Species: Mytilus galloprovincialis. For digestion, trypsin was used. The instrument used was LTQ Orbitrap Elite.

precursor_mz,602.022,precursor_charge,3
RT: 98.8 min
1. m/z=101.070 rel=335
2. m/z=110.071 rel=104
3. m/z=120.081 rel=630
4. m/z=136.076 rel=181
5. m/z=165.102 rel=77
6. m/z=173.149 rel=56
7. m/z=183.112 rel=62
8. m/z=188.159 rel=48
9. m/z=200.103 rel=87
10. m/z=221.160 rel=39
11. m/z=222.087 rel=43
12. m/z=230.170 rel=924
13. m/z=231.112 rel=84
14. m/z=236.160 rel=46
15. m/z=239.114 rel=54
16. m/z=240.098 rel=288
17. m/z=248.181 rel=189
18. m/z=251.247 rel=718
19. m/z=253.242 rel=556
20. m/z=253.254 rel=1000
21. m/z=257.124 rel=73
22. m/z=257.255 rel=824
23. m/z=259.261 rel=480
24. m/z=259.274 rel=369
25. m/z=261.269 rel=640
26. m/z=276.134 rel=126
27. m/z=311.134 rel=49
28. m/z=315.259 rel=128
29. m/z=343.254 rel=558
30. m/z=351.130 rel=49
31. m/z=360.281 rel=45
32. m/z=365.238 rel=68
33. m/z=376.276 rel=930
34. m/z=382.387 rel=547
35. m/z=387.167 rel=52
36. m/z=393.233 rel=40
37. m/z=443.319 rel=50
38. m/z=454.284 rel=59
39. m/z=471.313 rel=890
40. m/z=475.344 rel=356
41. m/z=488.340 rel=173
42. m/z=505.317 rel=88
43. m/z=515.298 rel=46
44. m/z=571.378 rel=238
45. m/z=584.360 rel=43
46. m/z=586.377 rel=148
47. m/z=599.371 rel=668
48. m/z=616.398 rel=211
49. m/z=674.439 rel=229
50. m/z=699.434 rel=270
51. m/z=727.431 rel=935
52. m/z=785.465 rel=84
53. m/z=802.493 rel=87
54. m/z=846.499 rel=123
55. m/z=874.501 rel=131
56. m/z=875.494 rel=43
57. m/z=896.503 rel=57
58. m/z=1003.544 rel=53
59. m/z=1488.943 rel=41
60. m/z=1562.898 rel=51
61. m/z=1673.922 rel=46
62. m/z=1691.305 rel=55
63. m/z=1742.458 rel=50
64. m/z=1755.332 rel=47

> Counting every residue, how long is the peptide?
It contains 11 residues.

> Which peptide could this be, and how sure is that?
* [+229.1629]-LQQQFQQAQVK[+229.1629]: high

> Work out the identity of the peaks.
727.43  b4
376.28  y1
230.17  intact tag
471.31  b2
599.37  b3
120.08  imm F
343.25  b1
475.34  y2
101.07  imm Q
699.43  a4
571.38  a3
674.44  y4
586.38  y3-NH3
874.50  b5
315.26  a1
846.50  a5
802.49  y5
785.47  y5-NH3
454.28  b2-NH3
443.32  a2

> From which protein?
Prefoldin 6 subunit (AM593_07439, A0A3R5Q1M5), residues 89 to 99.

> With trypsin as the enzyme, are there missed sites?
No, none.